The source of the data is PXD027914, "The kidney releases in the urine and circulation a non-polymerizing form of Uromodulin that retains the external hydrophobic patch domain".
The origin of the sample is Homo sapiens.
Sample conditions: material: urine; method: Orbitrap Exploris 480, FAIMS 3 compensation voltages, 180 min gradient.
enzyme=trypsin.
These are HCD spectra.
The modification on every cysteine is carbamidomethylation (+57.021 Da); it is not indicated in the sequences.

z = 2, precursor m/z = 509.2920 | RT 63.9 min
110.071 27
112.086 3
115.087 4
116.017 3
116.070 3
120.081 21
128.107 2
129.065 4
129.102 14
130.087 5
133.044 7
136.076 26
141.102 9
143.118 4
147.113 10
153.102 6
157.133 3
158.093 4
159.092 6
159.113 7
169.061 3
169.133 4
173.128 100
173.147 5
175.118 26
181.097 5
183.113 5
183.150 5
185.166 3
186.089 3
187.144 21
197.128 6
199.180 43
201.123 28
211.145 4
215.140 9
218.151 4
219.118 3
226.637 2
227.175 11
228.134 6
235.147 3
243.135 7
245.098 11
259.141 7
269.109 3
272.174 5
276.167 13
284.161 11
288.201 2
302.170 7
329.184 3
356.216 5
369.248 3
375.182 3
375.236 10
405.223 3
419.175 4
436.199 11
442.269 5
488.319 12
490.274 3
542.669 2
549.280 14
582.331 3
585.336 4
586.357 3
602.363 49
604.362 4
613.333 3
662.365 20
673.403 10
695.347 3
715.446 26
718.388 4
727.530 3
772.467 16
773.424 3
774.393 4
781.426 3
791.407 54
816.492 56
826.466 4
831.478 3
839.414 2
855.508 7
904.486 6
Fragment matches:
175.12 → y1
276.17 → y2
436.20 → y3
549.28 → y4
662.37 → y5
791.41 → y6
904.49 → y7
227.18 → b2
356.22 → b3
158.09 → y1-NH3
259.14 → y2-NH3
419.18 → y3-NH3
199.18 → a2
112.09 → imm. R-NH3
133.04 → imm. C(cam)
Leading candidate: LIEILCTR
Probability: 0.99
Modified residues: only the fixed ones | Mass error: +0.6 ppm | Share of listed intensity explained: 25% | Bond coverage: 7 of 7 | From protein: Annexin A7 (ANXA7, P20073) | Location: 280-287 | Taxon: Homo sapiens | Specificity: one end was not made by the enzyme